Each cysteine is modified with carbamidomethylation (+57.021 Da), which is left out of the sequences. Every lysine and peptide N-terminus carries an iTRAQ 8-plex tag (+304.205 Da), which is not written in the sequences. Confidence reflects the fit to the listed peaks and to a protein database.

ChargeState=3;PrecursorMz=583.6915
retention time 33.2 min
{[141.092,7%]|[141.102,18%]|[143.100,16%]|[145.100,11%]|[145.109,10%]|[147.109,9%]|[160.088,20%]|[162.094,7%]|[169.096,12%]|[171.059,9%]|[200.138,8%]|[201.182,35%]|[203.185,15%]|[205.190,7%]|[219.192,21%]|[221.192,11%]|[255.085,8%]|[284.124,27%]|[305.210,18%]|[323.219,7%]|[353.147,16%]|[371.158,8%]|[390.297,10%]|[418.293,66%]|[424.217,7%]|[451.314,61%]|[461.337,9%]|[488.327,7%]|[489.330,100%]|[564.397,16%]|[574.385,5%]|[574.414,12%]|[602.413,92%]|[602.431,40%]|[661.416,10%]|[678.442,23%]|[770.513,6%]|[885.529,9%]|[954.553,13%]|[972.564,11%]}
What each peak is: y1 = 451.314, y2 = 564.397, y3 = 678.442, b1 = 418.293, b2 = 489.330, b3 = 602.413, b6 = 885.529, b7 = 972.564, y3-NH3 = 661.416, b7-H2O = 954.553, a1 = 390.297, a2 = 461.337, a3 = 574.414, internal PA-CO = 141.102, internal PA = 169.096, internal PAD = 284.124, intact tag = 305.210
Candidate: LALPADSVNIK
How sure: confident
Calculated monoisotopic mass: 1748.0657 Da | Backbone bonds with an ion: 8 of 10 | Protein: Cullin-5 (Cul5, Q9D5V5) | Taxon: Mus musculus | Order not shown by the fragments: P4-D6

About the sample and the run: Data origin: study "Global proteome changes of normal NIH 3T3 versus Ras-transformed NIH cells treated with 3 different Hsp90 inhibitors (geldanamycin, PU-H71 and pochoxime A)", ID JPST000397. The sample was obtained from Mus musculus. Experimental condition: material: cultured fibroblast cells; time: 24 h treatment; medium: DMEM with 10% fetal bovine serum; mixed in run: normal NIH-3T3 and Ras-transformed NIH-3T3 cells treated with vehicle (DMSO), geldanamycin, PU-H71 or pochoxime A. Digestion enzyme: trypsin. Measurements were performed with TripleTOF 5600 as the instrument.